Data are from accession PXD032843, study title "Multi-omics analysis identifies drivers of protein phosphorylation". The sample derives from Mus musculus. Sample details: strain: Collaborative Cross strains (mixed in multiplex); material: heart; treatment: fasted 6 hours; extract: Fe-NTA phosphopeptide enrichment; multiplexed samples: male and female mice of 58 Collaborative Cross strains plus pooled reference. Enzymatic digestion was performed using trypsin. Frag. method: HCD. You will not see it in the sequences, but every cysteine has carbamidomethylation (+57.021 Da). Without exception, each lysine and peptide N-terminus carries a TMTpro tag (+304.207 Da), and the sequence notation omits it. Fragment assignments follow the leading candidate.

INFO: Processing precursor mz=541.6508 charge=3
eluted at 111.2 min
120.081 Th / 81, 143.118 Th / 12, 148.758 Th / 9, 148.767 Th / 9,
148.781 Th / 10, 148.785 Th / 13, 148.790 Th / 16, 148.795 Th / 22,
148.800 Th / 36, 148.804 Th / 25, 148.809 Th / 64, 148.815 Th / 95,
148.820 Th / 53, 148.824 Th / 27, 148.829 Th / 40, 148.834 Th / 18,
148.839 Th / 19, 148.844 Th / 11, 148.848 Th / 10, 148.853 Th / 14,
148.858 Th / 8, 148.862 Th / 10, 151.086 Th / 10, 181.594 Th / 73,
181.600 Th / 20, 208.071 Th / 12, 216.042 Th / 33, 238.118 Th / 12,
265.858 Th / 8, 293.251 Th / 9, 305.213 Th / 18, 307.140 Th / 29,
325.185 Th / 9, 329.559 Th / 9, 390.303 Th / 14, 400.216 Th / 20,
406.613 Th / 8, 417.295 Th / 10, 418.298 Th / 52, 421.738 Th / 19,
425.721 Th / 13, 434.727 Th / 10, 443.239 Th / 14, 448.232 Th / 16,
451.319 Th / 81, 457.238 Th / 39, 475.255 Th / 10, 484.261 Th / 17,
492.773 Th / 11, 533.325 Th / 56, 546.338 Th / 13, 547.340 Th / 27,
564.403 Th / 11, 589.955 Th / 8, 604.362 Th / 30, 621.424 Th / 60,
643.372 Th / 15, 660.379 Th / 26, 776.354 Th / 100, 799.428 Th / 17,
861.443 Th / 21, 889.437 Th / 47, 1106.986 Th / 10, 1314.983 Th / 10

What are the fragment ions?
451.319: y(1)
564.403: y(2)
621.424: y(3)
418.298: b(1)
533.325: b(2)
776.354: b(3)
889.437: b(4)
390.303: a(1)
861.443: a(4)
216.042: imm. Y(ph)
305.213: whole tag

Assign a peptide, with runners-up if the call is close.
1. LDY[Phospho]ILGLK, probability 0.99

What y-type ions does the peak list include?
y1, y2 and y3.

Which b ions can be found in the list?
b1, b2, b3 and b4.

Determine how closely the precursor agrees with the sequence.
Calculation gives m/z 541.6520, hence an error of -2.2 ppm.